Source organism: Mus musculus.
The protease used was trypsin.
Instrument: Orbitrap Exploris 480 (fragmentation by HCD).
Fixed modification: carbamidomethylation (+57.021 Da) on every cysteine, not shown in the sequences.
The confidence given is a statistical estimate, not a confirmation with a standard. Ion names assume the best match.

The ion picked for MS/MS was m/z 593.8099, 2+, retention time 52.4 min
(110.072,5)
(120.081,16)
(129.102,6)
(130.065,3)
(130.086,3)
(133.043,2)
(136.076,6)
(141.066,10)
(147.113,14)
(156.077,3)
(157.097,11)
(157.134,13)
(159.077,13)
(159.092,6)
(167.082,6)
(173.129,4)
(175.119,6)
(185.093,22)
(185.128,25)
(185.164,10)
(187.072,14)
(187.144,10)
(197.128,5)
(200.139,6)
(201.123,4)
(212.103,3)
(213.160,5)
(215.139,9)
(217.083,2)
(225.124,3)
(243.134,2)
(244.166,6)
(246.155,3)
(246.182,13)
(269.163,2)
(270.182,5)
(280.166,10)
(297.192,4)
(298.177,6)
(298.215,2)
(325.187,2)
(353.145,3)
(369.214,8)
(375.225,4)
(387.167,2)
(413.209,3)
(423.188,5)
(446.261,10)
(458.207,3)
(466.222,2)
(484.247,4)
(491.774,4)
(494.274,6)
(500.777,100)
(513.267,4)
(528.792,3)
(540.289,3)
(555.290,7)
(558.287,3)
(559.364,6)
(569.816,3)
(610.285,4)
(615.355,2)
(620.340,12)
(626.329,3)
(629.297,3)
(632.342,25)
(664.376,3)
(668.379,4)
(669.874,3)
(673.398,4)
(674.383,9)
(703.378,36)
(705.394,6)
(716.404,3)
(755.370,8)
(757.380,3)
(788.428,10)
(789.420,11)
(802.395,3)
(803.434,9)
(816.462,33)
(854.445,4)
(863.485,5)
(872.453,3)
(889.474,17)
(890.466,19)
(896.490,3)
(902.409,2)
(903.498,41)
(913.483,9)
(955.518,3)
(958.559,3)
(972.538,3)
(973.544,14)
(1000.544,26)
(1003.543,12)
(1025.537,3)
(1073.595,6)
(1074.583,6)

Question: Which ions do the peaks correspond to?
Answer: 129.102 (y1-H2O), 130.086 (y1-NH3), 147.113 (y1), 157.097 (int PS-CO), 157.134 (int LA-CO), 159.077 (a2), 159.092 (W immonium), 167.082 (int PS-H2O), 173.129 (int SL-CO), 185.093 (int PS), 185.128 (int LA), 187.072 (b2), 201.123 (int SL), 246.182 (y2), 280.166 (int PSL-H2O), 298.177 (int PSL), 353.145 (b4-H2O), 369.214 (int PSLA), 375.225 (y3), 387.167 (int WAE), 446.261 (y4), 458.207 (int AWAE), 491.774 (y9-H2O++), 500.777 (y9++), 555.290 (int PSLAW), 558.287 (y10++), 626.329 (int PSLAWA), 632.342 (y5), 703.378 (y6), 816.462 (y7), 903.498 (y8), 1000.544 (y9)

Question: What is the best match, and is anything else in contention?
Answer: ADPSLAWAEVK [0.99]

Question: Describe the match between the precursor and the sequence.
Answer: Theoretical m/z 593.8088; mass error +1.9 ppm.

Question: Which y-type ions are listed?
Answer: y1, y2, y3, y4, y5, y6, y7, y8, y9 and y10.

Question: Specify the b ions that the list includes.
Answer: b2.

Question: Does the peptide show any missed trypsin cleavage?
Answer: No missed sites.